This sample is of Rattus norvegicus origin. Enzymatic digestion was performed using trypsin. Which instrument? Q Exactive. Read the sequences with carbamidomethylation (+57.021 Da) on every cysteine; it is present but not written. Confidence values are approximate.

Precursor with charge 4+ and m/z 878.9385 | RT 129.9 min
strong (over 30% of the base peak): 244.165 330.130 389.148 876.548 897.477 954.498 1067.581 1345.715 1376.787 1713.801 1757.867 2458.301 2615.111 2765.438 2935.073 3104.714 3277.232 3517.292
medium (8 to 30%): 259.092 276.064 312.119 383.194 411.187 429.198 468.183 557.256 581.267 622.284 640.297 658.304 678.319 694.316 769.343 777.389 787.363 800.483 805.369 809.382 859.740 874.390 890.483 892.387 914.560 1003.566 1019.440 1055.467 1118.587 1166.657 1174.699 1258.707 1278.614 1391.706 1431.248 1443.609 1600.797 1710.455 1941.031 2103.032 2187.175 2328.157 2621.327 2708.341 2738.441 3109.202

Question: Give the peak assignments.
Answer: 244.165 y(2)+ +PK | 897.477 y(8)+ | 954.498 y(9)+ +G | 1067.581 y(10)+ +L | 1166.657 y(11)+ +V | 1376.787 y(13)+ +PI | 2621.327 y(23)+ | 259.092 b(2)+ +EE | 330.130 b(3)+ +A | 429.198 b(4)+ +V | 557.256 b(5)+ +Q | 658.304 b(6)+ +T | 805.369 b(7)+ +F | 1055.467 b(9)+ +SY | 1443.609 b(12)+ +LCD | 2328.157 y(21)-NH3+ | 312.119 b(3)-H2O+ | 411.187 b(4)-H2O+ | 640.297 b(6)-H2O+ | 787.363 b(7)-H2O+ | 874.390 b(8)-H2O+ | 389.148 int LCD | 468.183 int ESNH

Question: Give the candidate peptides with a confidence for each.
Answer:
#1 EEAVQTFSYLCDLIESNHPIVLGPNNTNLPK - 99%

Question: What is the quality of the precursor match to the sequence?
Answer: The expected m/z is 878.9396, making the error -1.3 ppm.